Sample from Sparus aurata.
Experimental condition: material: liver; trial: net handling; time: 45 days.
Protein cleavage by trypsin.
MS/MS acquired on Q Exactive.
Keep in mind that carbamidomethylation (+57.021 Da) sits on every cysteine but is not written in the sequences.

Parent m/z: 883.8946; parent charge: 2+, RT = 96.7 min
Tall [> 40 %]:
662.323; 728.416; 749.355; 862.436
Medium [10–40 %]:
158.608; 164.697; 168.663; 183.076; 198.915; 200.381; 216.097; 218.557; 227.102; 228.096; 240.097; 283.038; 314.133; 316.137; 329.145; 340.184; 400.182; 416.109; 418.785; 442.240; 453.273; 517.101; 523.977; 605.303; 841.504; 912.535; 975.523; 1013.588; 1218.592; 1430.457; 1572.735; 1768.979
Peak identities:
- 662.323: y6
- 749.355: y7
- 862.436: y8
Putative peptide: (ac)-MKMEDMPLSGQDNTK
Confidence in the match: 0.45
Close rivals: MKMEDMPLSGQDNTK(ac), 0.15
Localization is not certain.
Neutral mass: 1765.775 Da